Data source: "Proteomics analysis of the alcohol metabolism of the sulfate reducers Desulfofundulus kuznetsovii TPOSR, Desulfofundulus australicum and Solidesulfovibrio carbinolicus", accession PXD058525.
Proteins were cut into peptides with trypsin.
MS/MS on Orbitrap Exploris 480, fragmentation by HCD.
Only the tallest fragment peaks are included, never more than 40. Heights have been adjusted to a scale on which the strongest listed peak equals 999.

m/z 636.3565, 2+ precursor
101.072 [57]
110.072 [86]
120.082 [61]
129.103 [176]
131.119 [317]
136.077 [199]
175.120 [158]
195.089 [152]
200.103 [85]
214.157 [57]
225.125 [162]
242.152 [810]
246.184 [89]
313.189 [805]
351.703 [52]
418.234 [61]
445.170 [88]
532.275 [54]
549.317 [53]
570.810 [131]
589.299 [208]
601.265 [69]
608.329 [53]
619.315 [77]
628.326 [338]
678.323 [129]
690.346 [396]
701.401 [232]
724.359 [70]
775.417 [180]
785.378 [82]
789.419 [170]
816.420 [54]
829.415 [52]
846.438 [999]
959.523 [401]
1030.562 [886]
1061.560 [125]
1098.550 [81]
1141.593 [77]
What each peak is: 246.18 = y2 | 418.23 = y4 | 532.28 = y5 | 589.30 = y6 | 690.35 = y7 | 789.42 = y8 | 846.44 = y9 | 959.52 = y10 | 1030.56 = y11 | 242.15 = b2 | 313.19 = b3 | 129.10 = y1-H2O | 829.42 = y9-NH3 | 1141.59 = y12-NH3 | 570.81 = y12-H2O^2 | 225.13 = b2-NH3 | 214.16 = a2 | 200.10 = int(QA) | 101.07 = immonium Q
Candidates: {"IQAIGVTGNGDVK": "99%"}
Mods: none | Calculated monoisotopic mass: 1270.6881 Da | Mass error: +8.1 ppm | Explained intensity: 68% | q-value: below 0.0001 | Residues the ladder does not order: I1-Q2, G10-D11, V12-K13
Probable co-eluting peptide: GHFRPEFLNR, 2+, precursor 636.83. Ions: 175.12 = y1 | 195.09 = b2 | 549.32 = y4 | 724.36 = b6 | 775.42 = y6 | 1098.55 = b9